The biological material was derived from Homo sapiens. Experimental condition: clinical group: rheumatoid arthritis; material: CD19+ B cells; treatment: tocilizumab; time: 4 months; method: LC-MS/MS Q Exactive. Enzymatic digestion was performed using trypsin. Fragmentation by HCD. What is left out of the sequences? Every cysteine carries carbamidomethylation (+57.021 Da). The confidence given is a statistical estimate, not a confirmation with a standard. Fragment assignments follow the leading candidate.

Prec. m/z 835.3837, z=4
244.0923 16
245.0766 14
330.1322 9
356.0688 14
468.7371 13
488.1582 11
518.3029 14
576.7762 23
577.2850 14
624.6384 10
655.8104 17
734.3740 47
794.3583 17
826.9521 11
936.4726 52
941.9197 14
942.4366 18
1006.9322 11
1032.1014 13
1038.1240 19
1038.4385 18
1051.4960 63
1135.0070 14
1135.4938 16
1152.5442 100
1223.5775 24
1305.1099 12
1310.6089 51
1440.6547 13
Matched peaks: internal-EN = 244.0923 | internal-DE = 245.0766 | y8++ = 468.7371 | internal-DENE = 488.1582 | y4 = 518.3029 | y10++ = 576.7762 | y12++ = 655.8104 | y6 = 734.3740 | y8 = 936.4726 | y18++ = 941.9197 | y9 = 1051.4960 | y21++ = 1135.0070 | b21-NH3++ = 1135.4938 | y10 = 1152.5442 | y11 = 1223.5775 | y12 = 1310.6089
Hits:
- LLDENENLQEKEGGEAEESATDTTSETNKR via the M+1 peak | 0.85
Modified residues: none
Monoisotopic mass: 3336.5077 Da
Species: Homo sapiens
Order not fixed by the main ion series: L1-Q9, E10-E12, G13-E18, S25-E26, T27-R30